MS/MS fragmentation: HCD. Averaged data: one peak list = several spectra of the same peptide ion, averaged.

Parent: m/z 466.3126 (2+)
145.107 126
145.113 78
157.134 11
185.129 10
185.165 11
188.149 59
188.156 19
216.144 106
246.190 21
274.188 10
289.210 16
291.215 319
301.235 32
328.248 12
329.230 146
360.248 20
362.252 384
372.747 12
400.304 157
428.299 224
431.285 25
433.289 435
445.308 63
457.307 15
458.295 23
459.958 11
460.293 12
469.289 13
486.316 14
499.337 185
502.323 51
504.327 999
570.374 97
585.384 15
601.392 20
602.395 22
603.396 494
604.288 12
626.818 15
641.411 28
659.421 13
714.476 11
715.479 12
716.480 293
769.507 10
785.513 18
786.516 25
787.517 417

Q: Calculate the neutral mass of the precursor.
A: 930.611 Da = 2 × (m/z − 1.00728).

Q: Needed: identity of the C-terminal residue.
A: That is lysine (K).

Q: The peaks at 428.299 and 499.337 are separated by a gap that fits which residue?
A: Peak-to-peak difference 71.038; matches alanine (A), residue mass 71.037.

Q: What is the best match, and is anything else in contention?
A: (itraq4)-ALVAAAK(itraq4)
Reliability: 99%

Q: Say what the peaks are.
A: 145.107 (cleaved tag); 188.149 (a1); 216.144 (b1); 274.188 (y1-NH3); 291.215 (y1); 301.235 (a2); 329.230 (b2); 362.252 (y2); 400.304 (a3); 428.299 (b3); 433.289 (y3); 457.307 (prec-H2O++); 486.316 (y4-H2O); 499.337 (b4); 504.327 (y4); 570.374 (b5); 603.396 (y5); 641.411 (b6); 716.480 (y6)

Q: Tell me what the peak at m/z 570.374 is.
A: mz=570.374; ion=b5; description=the first 5 residues (ALVAA), charge 1+